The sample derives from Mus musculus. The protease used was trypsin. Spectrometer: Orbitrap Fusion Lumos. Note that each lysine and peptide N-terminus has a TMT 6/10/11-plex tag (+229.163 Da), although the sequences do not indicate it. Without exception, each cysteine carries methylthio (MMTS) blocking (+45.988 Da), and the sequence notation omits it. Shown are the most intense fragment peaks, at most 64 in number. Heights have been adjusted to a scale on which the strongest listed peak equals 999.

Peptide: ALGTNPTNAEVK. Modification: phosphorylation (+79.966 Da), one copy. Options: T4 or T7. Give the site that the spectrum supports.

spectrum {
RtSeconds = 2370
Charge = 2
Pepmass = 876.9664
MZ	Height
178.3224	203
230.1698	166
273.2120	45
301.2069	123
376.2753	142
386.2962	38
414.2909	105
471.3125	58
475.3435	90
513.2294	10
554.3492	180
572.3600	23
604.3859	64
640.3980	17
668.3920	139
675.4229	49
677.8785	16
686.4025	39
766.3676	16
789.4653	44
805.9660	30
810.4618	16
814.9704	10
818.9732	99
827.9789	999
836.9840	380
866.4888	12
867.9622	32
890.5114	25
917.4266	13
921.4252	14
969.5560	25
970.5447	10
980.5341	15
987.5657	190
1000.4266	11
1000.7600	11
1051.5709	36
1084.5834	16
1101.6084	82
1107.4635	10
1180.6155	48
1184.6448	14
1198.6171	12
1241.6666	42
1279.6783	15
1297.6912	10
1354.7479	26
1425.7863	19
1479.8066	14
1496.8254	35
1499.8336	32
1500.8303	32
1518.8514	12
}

The modified residue is T4: ALGT[Phospho]NPTNAEVK. With the modification on T4 there is a fit to y6 at 890.5114, y7 at 987.5657 and y8 at 1101.6084; with it on T7 there is not.

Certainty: confident, 99%
Fragment assignments:
376.28	y1
475.34	y2
604.39	y3
675.42	y4
789.47	y5
890.51	y6
987.57	y7
1101.61	y8
301.21	b1
414.29	b2
471.31	b3
766.37	b5
969.56	y7-18
970.54	y7-17
1084.58	y8-17
1184.64	y9-98
1241.67	y10-98
1354.75	y11-98
677.88	y11-98^2+
554.35	b4-98
668.39	b5-98
866.49	b7-98
980.53	b8-98
1051.57	b9-98
1180.62	b10-98
1279.68	b11-98
273.21	a1
386.30	a2
827.98	p-98^2+
867.96	p-18^2+
513.23	internal PTNAE
230.17	intact tag